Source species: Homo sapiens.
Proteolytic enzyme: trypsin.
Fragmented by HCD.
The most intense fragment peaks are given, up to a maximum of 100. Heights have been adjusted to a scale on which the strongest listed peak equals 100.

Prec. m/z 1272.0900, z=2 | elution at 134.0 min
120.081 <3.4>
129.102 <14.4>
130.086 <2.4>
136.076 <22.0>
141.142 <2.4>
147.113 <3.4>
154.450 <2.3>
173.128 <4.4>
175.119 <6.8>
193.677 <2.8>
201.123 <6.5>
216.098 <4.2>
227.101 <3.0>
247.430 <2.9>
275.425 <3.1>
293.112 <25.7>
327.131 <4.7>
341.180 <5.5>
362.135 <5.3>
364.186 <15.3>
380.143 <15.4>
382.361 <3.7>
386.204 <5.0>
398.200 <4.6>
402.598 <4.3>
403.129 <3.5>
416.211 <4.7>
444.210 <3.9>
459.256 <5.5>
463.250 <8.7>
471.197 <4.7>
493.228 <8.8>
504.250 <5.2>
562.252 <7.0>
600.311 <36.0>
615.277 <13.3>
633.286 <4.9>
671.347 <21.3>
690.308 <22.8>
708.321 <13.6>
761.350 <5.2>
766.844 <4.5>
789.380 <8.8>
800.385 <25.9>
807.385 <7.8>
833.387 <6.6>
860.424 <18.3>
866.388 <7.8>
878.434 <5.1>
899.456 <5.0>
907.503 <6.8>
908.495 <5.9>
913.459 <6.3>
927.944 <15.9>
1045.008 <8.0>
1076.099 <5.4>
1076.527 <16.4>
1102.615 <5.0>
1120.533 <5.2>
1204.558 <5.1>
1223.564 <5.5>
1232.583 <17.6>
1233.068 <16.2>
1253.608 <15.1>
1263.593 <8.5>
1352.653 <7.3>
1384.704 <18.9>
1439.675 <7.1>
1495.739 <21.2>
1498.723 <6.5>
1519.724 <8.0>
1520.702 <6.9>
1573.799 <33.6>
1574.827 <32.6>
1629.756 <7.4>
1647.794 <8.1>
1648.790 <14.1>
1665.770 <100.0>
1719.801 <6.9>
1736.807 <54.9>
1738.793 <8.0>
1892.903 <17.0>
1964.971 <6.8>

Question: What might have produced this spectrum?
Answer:
#1 SLYQ[+0.9840]SAGVAPESFEYIEAHGTGTK, probability 0.99

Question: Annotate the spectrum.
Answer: immonium F (120.081), y1-H2O (129.102), y1-NH3 (130.086), immonium Y (136.076), y1 (147.113), a2 (173.128), b2 (201.123), SAG internal (216.098), PE internal (227.101), YQ[+0.9840] internal (293.112), YQ[+0.9840]S-H2O internal (362.135), b3 (364.186), YQ[+0.9840]S internal (380.143), y5 (463.250), b4 (493.228), b5-H2O (562.252), y6 (600.311), b6-H2O (633.286), y7 (671.347), b7-H2O (690.308), b7 (708.321), b8-H2O (789.380), y8 (800.385), b8 (807.385), y15++ (833.387), b9-H2O (860.424), b9 (878.434), y9 (913.459), y10 (1076.527), prec-NH3++ (1263.593), y12 (1352.653), y13 (1439.675), y15 (1665.770), y16-NH3 (1719.801), y16 (1736.807), y18 (1892.903)

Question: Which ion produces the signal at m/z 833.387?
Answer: The m/z 833.387 peak is y15++, meaning the last 15 residues (PESFEYIEAHGTGTK), charge 2+.

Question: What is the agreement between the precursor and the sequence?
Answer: Calc. m/z 1272.1005, error -8.2 ppm.

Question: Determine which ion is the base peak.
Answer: You are looking at y15 at m/z 1665.770, which corresponds to the last 15 residues (PESFEYIEAHGTGTK), charge 1+.